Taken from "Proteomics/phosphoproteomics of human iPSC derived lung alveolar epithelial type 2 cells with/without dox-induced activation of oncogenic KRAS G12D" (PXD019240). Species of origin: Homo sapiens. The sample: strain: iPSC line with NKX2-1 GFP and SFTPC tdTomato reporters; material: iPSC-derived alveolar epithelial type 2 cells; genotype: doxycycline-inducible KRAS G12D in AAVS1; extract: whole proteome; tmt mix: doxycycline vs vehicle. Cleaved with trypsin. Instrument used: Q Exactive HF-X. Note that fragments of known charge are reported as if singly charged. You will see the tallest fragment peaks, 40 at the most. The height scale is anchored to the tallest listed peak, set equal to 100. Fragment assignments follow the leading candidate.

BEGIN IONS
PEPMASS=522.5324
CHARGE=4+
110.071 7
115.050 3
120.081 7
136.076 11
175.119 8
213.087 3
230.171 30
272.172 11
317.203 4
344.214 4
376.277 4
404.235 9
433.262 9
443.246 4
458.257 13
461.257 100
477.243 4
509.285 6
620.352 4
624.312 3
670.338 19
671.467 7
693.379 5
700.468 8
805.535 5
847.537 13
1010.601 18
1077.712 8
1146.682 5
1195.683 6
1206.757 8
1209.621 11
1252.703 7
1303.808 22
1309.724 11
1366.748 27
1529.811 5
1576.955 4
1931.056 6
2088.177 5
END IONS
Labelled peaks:
- y1, 175.119
- y2, 272.172
- y4, 700.468
- y5, 847.537
- y6, 1010.601
- y8, 1195.683
- y9, 1252.703
- y10, 1309.724
- y11, 1366.748
- y12, 1529.811
- b1, 317.203
- b2, 404.235
- b3, 461.257
- b3-H2O, 443.246
- a3, 433.262
- internal GG, 115.050
- immonium F, 120.081
- immonium Y, 136.076
- intact tag, 230.171
Best hit: [+229.1629]-SSGPYGGGGQYFAK[+229.1629]PR
ID confidence: 99%
Close rivals: n/a
Formula: C89[13C]8H145N23[15N]2O26
Calculated monoisotopic mass: 2086.1002 Da
Share of listed intensity explained: 66%
From protein: Heterogeneous nuclear ribonucleoprotein A1 (HNRNPA1, P09651)
Position in protein: 337-352
Taxon: Homo sapiens
Measured neutral mass: 2086.100 Da